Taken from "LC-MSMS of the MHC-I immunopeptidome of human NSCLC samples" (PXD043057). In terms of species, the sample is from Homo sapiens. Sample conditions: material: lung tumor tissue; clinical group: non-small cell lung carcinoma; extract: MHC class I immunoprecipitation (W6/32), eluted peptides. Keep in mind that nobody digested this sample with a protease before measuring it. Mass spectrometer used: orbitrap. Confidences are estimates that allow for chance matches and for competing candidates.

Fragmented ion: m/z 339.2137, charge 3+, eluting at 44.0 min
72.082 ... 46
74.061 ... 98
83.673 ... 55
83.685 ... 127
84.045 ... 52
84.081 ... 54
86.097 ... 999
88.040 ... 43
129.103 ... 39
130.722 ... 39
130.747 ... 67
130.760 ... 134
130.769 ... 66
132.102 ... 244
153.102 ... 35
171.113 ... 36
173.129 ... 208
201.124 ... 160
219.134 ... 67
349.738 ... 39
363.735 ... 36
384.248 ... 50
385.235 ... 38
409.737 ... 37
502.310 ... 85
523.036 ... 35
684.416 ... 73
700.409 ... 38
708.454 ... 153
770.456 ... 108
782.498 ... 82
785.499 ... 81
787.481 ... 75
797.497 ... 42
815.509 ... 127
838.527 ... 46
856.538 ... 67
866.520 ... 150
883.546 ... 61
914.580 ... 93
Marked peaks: [(72.082, "immonium V"), (74.061, "a1"), (84.045, "immonium Q-17"), (84.081, "immonium K-17"), (86.097, "immonium L/I"), (132.102, "y1"), (173.129, "a2"), (201.124, "b2"), (219.134, "y2"), (363.735, "b6^2"), (708.454, "b6-18"), (797.497, "b7"), (815.509, "y7"), (866.520, "b8-18"), (914.580, "y8")]
Proposed peptide: TVRQKIASL 90%
Intensity explained: 62%; Cleavages seen: 5 of 8; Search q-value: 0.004; From protein: Regulation of nuclear pre-mRNA domain-containing protein 1B (RPRD1B, Q9NQG5); Location: 196-204; Species: Homo sapiens; Neutral mass: 1014.619 Da; Order not shown by the fragments: R3-I6